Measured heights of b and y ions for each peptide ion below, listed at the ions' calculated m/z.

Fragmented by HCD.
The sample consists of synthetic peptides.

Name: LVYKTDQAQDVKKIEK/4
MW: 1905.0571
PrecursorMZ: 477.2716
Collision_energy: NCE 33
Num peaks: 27
147.113 559 y1
213.160 374 b2
276.155 223 y2
323.218 51 y5^2
360.700 22 b6^2
372.753 395 y6^2
389.239 174 y3
430.266 52 y7^2
468.256 61 y12^3
494.295 56 y8^2
510.954 267 y13^3
517.334 250 y4
529.814 200 y9^2
565.309 462 y14^3
587.324 36 b15^3
593.843 265 y10^2
598.332 193 y15^3
645.429 162 y5
651.357 398 y11^2
701.880 999 y12^2
744.498 97 y6
765.928 351 y13^2
847.460 49 y14^2
848.451 42 b7
859.525 187 y7
987.583 45 y8
1058.620 129 y9

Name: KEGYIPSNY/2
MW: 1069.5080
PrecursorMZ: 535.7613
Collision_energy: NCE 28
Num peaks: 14
182.081 269 y1
258.145 41 b2
296.124 157 y2
315.166 11 b3
344.687 23 b6^2
383.156 45 y3
388.203 11 b7^2
478.230 97 b4
480.209 618 y4
591.314 999 b5
593.293 55 y5
688.366 38 b6
775.398 151 b7
889.441 236 b8

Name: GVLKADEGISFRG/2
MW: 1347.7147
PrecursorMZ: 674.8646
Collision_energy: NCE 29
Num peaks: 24
157.097 147 b2
232.140 17 y2
270.181 135 b3
379.209 34 y3
398.276 49 b4
466.241 147 y4
469.313 177 b5
540.278 715 y10^2
559.298 11 b11^2
579.325 42 y5
584.340 93 b6
596.820 620 y11^2
636.346 267 y6
637.349 96 b12^2
646.354 50 y12^2
713.383 54 b7
765.389 290 y7
770.404 11 b8
880.416 439 y8
883.488 34 b9
951.453 999 y9
970.520 8 b10
1079.548 277 y10
1192.632 73 y11